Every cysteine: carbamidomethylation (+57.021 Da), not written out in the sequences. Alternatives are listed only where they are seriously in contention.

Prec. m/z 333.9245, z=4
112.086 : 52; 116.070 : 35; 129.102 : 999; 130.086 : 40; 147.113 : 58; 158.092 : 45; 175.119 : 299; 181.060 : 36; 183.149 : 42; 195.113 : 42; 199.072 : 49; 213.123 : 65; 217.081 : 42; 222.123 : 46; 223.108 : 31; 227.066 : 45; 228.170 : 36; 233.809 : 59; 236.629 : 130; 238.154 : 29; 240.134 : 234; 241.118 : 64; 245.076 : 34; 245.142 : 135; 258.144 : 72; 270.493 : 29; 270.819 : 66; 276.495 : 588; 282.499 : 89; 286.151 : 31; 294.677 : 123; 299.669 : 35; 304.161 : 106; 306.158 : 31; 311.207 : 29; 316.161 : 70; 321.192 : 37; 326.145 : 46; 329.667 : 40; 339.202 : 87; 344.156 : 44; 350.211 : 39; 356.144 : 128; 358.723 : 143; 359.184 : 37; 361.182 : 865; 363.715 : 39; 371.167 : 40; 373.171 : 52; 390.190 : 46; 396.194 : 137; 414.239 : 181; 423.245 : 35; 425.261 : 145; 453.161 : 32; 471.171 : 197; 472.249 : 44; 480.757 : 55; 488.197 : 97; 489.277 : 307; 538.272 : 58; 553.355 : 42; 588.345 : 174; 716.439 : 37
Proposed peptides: {"KEDDEKVKGER": "very strong"}
Modified residues: none | Elemental formula: C54H93N17O22 | Calculated mass: 1331.6681 Da | Mass error: +0.6 ppm | Matched intensity: 57% | Protein: Leiomodin-1 (LMOD1, P29536) | Protein positions: 217-227 | Protein's organism: Homo sapiens | Neutral mass: 1331.669 Da | Order not shown by the fragments: K1-E2
Peak annotations:
112.086 : 52 imm. R-NH3; 116.070 : 35 n/a; 129.102 : 999 n/a; 130.086 : 40 n/a; 147.113 : 58 n/a; 158.092 : 45 y1-NH3; 175.119 : 299 y1; 181.060 : 36 n/a; 183.149 : 42 n/a; 195.113 : 42 n/a; 199.072 : 49 n/a; 213.123 : 65 n/a; 217.081 : 42 int ED-CO; 222.123 : 46 n/a; 223.108 : 31 n/a; 227.066 : 45 int ED-H2O; 228.170 : 36 int KV; 233.809 : 59 n/a; 236.629 : 130 y4-NH3++; 238.154 : 29 n/a; 240.134 : 234 b2-H2O; 241.118 : 64 b2-NH3; 245.076 : 34 int ED; 245.142 : 135 y4++; 258.144 : 72 b2; 270.493 : 29 n/a; 270.819 : 66 n/a; 276.495 : 588 n/a; 282.499 : 89 y7+++; 286.151 : 31 y2-H2O; 294.677 : 123 y5++; 299.669 : 35 n/a; 304.161 : 106 y2; 306.158 : 31 n/a; 311.207 : 29 n/a; 316.161 : 70 n/a; 321.192 : 37 n/a; 326.145 : 46 n/a; 329.667 : 40 prec-NH3++++; 339.202 : 87 n/a; 344.156 : 44 y3-NH3; 350.211 : 39 y6-NH3++; 356.144 : 128 b3-NH3; 358.723 : 143 y6++; 359.184 : 37 y9+++; 361.182 : 865 y3; 363.715 : 39 n/a; 371.167 : 40 n/a; 373.171 : 52 b3; 390.190 : 46 n/a; 396.194 : 137 n/a; 414.239 : 181 y7-H2O++; 423.245 : 35 y7++; 425.261 : 145 n/a; 453.161 : 32 n/a; 471.171 : 197 b4-NH3; 472.249 : 44 y4-NH3; 480.757 : 55 y8++; 488.197 : 97 b4; 489.277 : 307 y4; 538.272 : 58 y9++; 553.355 : 42 n/a; 588.345 : 174 y5; 716.439 : 37 y6

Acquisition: Organism of origin: Homo sapiens. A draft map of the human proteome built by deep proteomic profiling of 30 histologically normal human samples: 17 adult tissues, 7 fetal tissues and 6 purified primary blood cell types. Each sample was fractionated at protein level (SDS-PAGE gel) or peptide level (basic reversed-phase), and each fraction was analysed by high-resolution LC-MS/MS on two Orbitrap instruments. The sample: clinical group: histologically normal; time: adult; material: urinary bladder; extract: SDS-PAGE gel protein fractionation; method: gel fractionation, LTQ Orbitrap Elite; fraction: 21. enzyme=trypsin. Fragmentation: HCD.